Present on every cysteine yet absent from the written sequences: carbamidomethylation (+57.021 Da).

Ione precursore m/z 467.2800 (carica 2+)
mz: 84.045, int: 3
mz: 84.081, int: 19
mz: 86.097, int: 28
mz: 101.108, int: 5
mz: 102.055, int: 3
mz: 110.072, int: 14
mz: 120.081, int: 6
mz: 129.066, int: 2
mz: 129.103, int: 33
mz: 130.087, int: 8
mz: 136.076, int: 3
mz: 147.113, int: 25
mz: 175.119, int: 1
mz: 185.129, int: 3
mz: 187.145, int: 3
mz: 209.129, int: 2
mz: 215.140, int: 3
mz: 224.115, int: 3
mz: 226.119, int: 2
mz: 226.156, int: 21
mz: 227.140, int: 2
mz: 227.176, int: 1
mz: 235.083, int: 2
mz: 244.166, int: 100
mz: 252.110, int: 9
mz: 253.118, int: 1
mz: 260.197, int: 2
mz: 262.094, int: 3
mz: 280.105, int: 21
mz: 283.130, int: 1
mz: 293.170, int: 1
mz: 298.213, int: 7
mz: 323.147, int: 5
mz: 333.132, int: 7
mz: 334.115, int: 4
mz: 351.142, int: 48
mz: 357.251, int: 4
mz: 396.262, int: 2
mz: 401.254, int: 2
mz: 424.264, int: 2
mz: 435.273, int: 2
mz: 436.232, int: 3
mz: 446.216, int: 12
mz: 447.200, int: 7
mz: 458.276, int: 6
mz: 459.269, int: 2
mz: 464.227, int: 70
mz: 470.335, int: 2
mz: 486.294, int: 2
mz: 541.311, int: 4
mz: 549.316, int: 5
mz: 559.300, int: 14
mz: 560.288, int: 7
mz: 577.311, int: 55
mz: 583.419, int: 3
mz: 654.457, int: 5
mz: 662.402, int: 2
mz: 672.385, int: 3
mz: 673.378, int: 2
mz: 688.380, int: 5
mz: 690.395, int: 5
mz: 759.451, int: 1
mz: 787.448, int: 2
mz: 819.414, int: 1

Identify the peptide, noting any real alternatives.
[+42.0106]-GLNHIIPK (confident)

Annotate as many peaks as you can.
y1 at 147.113, y2 at 244.166, y3 at 357.251, y4 at 470.335, b4 at 464.227, b5 at 577.311, b6 at 690.395, b7 at 787.448, y1-H2O at 129.103, y1-NH3 at 130.087, y2-H2O at 226.156, y2-NH3 at 227.140, b4-H2O at 446.216, b4-NH3 at 447.200, b5-H2O at 559.300, b5-NH3 at 560.288, b6-H2O at 672.385, a2 at 185.129, a4 at 436.232, a5 at 549.316, a6 at 662.402, a7 at 759.451, precursor-H2O++ at 458.276, internal NH-CO at 224.115, internal II at 227.176, internal NH at 252.110, K-NH3 immonium at 84.081, L/I immonium at 86.097, K immonium at 101.108, H immonium at 110.072, internal NH 13C at 253.118, b6-H2O 13C at 673.378